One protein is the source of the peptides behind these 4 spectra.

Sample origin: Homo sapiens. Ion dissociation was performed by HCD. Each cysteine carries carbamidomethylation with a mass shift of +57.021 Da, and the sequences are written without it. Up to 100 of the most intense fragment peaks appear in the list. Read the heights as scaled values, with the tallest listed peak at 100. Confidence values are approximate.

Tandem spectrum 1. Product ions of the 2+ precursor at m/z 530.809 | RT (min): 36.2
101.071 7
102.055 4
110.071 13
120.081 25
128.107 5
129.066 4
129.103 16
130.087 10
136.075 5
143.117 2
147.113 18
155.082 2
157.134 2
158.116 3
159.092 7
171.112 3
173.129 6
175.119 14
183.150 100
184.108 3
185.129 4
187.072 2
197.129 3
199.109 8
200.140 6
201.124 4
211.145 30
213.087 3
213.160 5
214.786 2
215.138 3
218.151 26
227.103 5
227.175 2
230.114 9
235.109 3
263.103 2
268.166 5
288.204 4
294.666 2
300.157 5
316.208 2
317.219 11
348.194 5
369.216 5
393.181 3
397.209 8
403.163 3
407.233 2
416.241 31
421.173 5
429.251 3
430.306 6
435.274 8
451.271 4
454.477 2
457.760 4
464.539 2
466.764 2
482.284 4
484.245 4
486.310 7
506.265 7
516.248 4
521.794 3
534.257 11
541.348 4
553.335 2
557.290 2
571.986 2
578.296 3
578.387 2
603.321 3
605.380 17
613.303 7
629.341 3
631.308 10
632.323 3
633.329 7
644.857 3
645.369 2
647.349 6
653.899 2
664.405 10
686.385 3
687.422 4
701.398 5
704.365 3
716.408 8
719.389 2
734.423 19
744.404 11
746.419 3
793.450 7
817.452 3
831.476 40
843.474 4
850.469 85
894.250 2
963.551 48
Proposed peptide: PLGESFLVAK (99%)
Matched peaks: 102.055 imm. E, 120.081 imm. F, 129.103 y1-H2O, 130.087 y1-NH3, 143.117 internal-LG-CO, 147.113 y1, 171.112 internal-LG, 183.150 a2, 187.072 internal-GE, 200.140 y2-H2O, 201.124 y2-NH3, 211.145 b2, 213.160 internal-LV, 218.151 y2, 235.109 internal-SF, 268.166 b3, 300.157 internal-LGE, 317.219 y3, 348.194 internal-SFL, 369.216 a4, 397.209 b4, 421.173 internal-GESF, 430.306 y4, 482.284 y9 2+, 484.245 b5, 613.303 b6-H2O, 631.308 b6, 664.405 y6, 744.404 b7, 793.450 y7, 843.474 b8, 850.469 y8, 963.551 y9

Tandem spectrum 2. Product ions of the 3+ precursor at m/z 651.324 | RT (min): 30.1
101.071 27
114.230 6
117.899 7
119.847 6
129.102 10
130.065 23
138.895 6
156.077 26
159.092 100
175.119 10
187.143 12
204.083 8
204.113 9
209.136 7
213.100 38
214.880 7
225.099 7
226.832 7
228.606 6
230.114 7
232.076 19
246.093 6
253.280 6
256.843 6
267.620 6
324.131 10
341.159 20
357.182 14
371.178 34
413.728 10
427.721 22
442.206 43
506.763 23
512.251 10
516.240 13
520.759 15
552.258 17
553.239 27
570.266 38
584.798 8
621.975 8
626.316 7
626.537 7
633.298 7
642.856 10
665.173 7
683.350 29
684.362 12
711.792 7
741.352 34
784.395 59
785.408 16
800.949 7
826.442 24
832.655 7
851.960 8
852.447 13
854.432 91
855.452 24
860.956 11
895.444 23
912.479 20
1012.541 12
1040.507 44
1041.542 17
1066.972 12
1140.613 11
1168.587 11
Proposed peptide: ACQRPQLWQTIQTQGH (99%)
Matched peaks: 101.071 imm. Q, 156.077 y1, 159.092 imm. W, 204.083 a2, 213.100 y2, 230.114 internal-QT, 232.076 b2, 324.131 y3-NH3, 341.159 y3, 371.178 b6 2+, 427.721 b7 2+, 442.206 y4, 512.251 b8-NH3 2+, 516.240 b4, 520.759 b8 2+, 552.258 y5-H2O, 553.239 y5-NH3, 570.266 y5, 584.798 b9 2+, 626.316 b10-H2O 2+, 683.350 y6, 741.352 b6, 784.395 y7, 826.442 a7, 852.447 y14-NH3 2+, 854.432 b7, 860.956 y14 2+, 895.444 y8-NH3, 1040.507 b8, 1168.587 b9

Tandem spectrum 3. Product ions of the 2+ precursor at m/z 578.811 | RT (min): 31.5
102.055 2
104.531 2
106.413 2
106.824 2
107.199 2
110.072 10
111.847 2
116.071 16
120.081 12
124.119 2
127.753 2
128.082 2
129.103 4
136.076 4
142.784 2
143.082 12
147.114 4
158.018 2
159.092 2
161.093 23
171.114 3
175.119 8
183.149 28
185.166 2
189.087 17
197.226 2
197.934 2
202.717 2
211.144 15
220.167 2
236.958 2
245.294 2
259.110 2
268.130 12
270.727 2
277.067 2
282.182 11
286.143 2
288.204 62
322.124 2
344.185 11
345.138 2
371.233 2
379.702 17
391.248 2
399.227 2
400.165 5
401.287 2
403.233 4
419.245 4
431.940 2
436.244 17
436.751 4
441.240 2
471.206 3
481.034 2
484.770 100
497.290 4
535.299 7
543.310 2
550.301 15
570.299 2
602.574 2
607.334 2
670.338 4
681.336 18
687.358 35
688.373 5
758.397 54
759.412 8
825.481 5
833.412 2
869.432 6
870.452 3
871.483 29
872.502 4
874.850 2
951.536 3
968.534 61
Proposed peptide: STPLAHFDLR (99%)
Matched peaks: 110.072 imm. H, 120.081 imm. F, 161.093 a2, 175.119 y1, 183.149 internal-PL-CO, 189.087 b2, 211.144 internal-PL, 268.130 b3-H2O, 282.182 internal-PLA, 286.143 b3, 288.204 y2, 344.185 y5 2+, 371.233 a4, 379.702 y6 2+, 399.227 b4, 400.165 internal-HFD, 403.233 y3, 436.244 y7 2+, 484.770 y8 2+, 535.299 y9 2+, 550.301 y4, 570.299 precursor-NH3 2+, 670.338 y5-NH3, 681.336 internal-PLAHFD, 687.358 y5, 758.397 y6, 871.483 y7, 968.534 y8

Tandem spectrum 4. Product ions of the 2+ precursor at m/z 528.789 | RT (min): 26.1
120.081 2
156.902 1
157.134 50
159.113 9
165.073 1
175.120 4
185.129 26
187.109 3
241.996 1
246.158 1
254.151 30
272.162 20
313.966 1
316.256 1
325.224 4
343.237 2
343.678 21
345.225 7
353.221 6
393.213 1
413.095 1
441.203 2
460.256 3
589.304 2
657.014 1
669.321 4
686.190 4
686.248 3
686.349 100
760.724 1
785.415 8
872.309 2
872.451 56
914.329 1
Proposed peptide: AISVPEDVAR (99%)
Matched peaks: 157.134 a2, 159.113 internal-SV-CO, 175.120 y1, 185.129 b2, 187.109 internal-SV, 246.158 y2, 254.151 b3-H2O, 272.162 b3, 343.678 y6 2+, 345.225 y3, 353.221 b4-H2O, 393.213 y7 2+, 441.203 internal-VPED, 460.256 y4, 669.321 y6-NH3, 686.349 y6, 785.415 y7, 872.451 y8

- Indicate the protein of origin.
  Thyroglobulin (TG, P01266).